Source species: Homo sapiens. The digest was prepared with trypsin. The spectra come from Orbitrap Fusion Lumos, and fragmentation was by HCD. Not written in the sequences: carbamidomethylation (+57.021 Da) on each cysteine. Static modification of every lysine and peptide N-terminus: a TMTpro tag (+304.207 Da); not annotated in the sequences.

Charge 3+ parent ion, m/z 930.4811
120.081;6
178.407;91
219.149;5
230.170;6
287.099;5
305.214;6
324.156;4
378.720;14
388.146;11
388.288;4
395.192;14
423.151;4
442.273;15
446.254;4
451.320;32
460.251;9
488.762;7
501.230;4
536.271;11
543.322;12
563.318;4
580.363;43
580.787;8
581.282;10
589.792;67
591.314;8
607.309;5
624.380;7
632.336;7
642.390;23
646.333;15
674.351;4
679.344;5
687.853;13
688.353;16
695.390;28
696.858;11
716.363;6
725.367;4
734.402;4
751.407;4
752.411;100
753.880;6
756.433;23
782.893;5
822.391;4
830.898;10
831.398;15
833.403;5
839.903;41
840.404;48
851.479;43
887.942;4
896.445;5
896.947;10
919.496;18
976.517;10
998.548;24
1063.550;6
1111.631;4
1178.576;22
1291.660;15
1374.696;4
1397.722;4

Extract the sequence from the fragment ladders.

The uncharged mass of the precursor at m/z 930.4811 (3+) is 2788.421 Da.

Stepping through the y ions from the C-terminus, beginning from water plus a proton (19.018):
y1 451.320: +432.302 = K(+304.21)
y2 580.363: +129.043 = E
y3 695.390: +115.027 = a gap consistent with D
y4 752.411: +57.021 = G
y5 851.479: +99.068 = V
y6 998.548: +147.069 = F
y7 1111.631: +113.083 = L/I
y? 1397.722: +286.091 = a gap (residues unknown)
From the end of the y ladder to the whole peptide (MH+): 1391.71 = a gap (residues unknown)

b series | from N-terminus | start H+ (1.007):
b1 442.273: +441.266 = H with the terminal +304.21
b2 543.322: +101.049 = T
b3 642.390: +99.068 = V
b4 756.433: +114.043 = N
b5 919.496: +163.063 = Y
b6 976.517: +57.021 = G
b7 1063.550: +87.033 = S
b8 1178.576: +115.026 = D
b9 1291.660: +113.084 = L/I

b 1291.660 plus y 1397.722 differs from the neutral mass plus two protons by 101.05 = T

That gives HTVNYGSDLT[286.091]LFVG[115.027]EK; these steps do not settle the rest. L = Leu or Ile.

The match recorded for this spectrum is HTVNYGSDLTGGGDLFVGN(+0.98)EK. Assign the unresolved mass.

- GGGD: calculated 286.091, observed 286.091
- N(+0.98): calculated 115.027, observed 115.027
Peptide mass: 2788.416 Da (calculated).

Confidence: 0.99
Fragment ions: 120.081 = Imm-F, 287.099 = int GGGD, 305.214 = intact tag, 378.720 = b_4(2+), 423.151 = int YGSD, 442.273 = b_1, 451.320 = y_1, 460.251 = b_5(2+), 488.762 = b_6(2+), 543.322 = b_2, 580.363 = y_2, 580.787 = b_8-18(2+), 581.282 = b_8-17(2+), 589.792 = b_8(2+), 624.380 = b_3-18, 642.390 = b_3, 646.333 = b_9(2+), 687.853 = b_10-18(2+), 688.353 = b_10-18(2+) iso1, 695.390 = y_3, 696.858 = b_10(2+), 716.363 = b_11-18(2+), 725.367 = b_11(2+), 734.402 = y_4-18, 752.411 = y_4, 753.880 = b_12(2+), 756.433 = b_4, 830.898 = b_14-18(2+), 831.398 = b_14-18(2+) iso1, 839.903 = b_14(2+), 840.404 = b_14(2+) iso1, 851.479 = y_5, 896.445 = b_15(2+), 896.947 = b_15(2+) iso1, 919.496 = b_5, 976.517 = b_6, 998.548 = y_6, 1063.550 = b_7, 1111.631 = y_7, 1178.576 = b_8, 1291.660 = b_9, 1374.696 = b_10-18, 1397.722 = y_11